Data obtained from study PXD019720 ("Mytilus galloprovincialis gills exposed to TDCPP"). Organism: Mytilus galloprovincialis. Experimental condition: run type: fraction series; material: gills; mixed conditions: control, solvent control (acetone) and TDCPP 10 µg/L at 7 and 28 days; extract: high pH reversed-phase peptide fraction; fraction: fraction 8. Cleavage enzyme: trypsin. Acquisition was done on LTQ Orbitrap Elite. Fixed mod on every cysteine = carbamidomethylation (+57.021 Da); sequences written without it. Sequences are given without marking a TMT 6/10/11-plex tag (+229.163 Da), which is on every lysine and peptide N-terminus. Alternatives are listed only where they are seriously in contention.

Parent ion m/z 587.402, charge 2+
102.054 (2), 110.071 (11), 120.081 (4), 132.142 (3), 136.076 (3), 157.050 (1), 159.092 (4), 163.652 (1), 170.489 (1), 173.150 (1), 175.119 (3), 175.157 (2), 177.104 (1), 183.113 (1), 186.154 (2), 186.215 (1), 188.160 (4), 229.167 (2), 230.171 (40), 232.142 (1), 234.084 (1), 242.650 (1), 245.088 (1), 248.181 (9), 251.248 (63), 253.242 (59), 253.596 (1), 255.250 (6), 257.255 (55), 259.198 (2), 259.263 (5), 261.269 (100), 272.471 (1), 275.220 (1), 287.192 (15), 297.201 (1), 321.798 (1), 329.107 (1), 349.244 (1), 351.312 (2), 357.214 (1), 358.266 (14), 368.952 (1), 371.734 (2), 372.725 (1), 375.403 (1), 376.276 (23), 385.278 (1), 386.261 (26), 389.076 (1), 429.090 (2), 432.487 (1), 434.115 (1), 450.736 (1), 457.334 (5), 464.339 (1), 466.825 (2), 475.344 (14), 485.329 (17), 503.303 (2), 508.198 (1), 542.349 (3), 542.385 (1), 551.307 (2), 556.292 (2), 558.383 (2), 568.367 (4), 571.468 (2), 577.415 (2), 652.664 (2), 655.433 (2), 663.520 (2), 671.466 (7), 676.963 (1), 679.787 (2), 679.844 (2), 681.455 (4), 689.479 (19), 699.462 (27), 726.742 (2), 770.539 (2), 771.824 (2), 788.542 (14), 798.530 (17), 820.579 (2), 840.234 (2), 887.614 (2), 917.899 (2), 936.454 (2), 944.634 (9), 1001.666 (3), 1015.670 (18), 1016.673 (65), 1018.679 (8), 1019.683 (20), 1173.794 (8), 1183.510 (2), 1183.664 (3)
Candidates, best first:
1) GVVTLVK | 0.98
Molecular formula: C49[13C]8H102N10[15N]2O13; Matched intensity: 32%; Taxon: Mytilus galloprovincialis
Peak assignments: {"376.28": "y1 +K", "475.34": "y2 +V", "689.48": "y4 +TL", "788.54": "y5 +V", "887.61": "y6 +V", "287.19": "b1 +G", "386.26": "b2 +V", "485.33": "b3 +V", "699.46": "b5 +TL", "798.53": "b6 +V", "671.47": "y4-H2O", "770.54": "y5-H2O", "568.37": "b4-H2O", "681.46": "b5-H2O", "259.20": "a1", "358.27": "a2", "457.33": "a3", "1173.79": "parent", "230.17": "intact tag"}